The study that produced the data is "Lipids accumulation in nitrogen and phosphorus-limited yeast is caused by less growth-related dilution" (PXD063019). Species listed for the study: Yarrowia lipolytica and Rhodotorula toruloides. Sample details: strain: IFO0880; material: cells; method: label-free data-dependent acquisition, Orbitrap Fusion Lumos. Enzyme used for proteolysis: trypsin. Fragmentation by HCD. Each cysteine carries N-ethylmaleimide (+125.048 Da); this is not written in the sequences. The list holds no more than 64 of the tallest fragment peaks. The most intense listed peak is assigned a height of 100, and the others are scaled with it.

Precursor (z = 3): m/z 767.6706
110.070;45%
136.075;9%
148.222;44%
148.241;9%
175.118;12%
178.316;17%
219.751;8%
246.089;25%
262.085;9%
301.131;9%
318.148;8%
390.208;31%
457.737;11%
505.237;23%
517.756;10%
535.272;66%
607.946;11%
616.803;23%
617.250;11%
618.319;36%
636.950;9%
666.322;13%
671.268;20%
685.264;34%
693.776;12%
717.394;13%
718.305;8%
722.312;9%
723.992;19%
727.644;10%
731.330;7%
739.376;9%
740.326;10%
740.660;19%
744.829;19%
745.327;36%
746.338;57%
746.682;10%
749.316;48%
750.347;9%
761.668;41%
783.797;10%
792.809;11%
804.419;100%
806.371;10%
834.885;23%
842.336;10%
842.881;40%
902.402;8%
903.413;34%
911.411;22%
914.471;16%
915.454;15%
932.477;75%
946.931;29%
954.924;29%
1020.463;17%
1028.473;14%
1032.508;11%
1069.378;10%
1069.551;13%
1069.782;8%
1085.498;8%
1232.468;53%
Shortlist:
* M[Oxidation]NFSHGSYEYHQSVIDNTR [very high]
Mods: oxidation on M1 | Formula: C98H141N29O34S | Monoisotopic mass: 2299.9916 Da | Mass error: -0.7 ppm | Explained intensity: 59% | Cleavages seen: 14 of 18 | Observed mass: 2299.990 Da | Residues whose order the peaks leave open: M1-N2, S7-E9, N17-T18
Fragment ions: 804.419: y7 | 932.477: y8 | 535.272: y9++ | 746.338: precursor-CH4SO+++ | 1232.468: b10 | 110.070: imm. H | 761.668: precursor-H2O+++ | 618.319: y5 | 903.413: y15++ | 685.264: b11++ | 390.208: y3 | 946.931: y16++ | 616.803: y10++ | 834.885: y14++ | 505.237: y4 | 1020.463: y17++ | 914.471: y8-H2O | 915.454: y8-NH3 | 717.394: y6 | 175.118: y1 | 457.737: y8-H2O++ | 792.809: b13++ | 806.371: y13++ | 842.336: b14++ | 783.797: b13-H2O++ | 136.075: imm. Y | 301.131: int(YH) | 262.085: b2